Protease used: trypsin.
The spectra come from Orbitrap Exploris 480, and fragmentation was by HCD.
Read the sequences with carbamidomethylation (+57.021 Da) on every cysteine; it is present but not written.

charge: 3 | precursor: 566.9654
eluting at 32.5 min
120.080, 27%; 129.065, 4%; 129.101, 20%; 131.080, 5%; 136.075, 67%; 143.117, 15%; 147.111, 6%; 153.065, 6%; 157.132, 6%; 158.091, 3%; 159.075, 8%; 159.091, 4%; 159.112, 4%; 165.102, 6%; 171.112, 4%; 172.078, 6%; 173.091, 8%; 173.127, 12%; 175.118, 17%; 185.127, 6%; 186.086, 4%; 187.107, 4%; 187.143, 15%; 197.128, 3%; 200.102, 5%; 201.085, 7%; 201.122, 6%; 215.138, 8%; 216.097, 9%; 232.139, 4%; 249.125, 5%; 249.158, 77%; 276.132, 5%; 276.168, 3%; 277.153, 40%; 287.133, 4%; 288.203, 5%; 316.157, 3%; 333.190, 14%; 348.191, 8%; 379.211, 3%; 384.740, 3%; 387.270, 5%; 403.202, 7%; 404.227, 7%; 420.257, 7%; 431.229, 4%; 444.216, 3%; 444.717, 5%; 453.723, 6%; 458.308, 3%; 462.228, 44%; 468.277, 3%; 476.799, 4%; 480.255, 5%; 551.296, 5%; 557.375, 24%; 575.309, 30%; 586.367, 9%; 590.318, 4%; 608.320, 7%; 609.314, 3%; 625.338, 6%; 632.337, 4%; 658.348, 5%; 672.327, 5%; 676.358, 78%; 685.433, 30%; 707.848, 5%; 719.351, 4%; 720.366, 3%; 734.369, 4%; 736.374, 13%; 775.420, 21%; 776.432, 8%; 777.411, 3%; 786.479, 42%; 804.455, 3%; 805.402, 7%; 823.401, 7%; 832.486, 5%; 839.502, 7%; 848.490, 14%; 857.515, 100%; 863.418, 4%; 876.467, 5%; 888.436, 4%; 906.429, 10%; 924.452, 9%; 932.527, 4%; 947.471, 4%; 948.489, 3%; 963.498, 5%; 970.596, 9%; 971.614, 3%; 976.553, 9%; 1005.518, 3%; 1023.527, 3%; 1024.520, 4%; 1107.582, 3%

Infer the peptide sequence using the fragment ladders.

The precursor at m/z 566.9654, charge 3+, has a neutral mass of 1697.874 Da.

y series, read from the C-terminus, beginning at water plus a proton (19.018):
y1 175.118: +156.100 = R
y2 232.139: +57.021 = G
y3 333.190: +101.051 = T
y4 462.228: +129.038 = E
y5 575.309: +113.081 = L/I
y6 676.358: +101.049 = T
y7 775.420: +99.062 = V
y8 876.467: +101.047 = T
y9 963.498: +87.031 = S
Last y ion to whole peptide (MH+): 735.38 = residues left unassigned

Reading the b ions from the N-terminus, with a proton (1.007) as the start:
b2 276.168: +275.161 = a gap that could be F + K
b3 404.227: +128.059 = Q
b4 551.296: +147.069 = F
b5 608.320: +57.024 = G
b6 736.374: +128.054 = Q
b7 823.401: +87.027 = S
b8 924.452: +101.051 = T
b9 1023.527: +99.075 = V

Reading, N- to C-terminus: <gap 275.161>QFGQSTVTLETGR (unresolved stretches are given as masses). Mass does not tell L from I, so L stands for either.

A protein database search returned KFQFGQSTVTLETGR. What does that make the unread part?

KF weighs 275.163, for the gap of 275.161.
The peptide's calculated mass is 1697.874 Da.

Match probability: 99%
Annotated peaks: {"imm F": 120.080, "y1-NH3": 158.091, "y1": 175.118, "y2": 232.139, "b2": 276.168, "y3-NH3": 316.157, "y3": 333.190, "y7-H2O^2": 379.211, "b7-H2O^2": 403.202, "b3": 404.227, "y4-H2O": 444.216, "b8-H2O^2": 453.723, "y4": 462.228, "b4": 551.296, "y5": 575.309, "b5-H2O": 590.318, "b5": 608.320, "y6-H2O": 658.348, "y6": 676.358, "b6-NH3": 719.351, "b13^2": 734.369, "b6": 736.374, "y7": 775.420, "b7-H2O": 805.402, "b7": 823.401, "y8": 876.467, "b8-H2O": 906.429, "b8": 924.452, "y9": 963.498, "b9-H2O": 1005.518, "b9": 1023.527}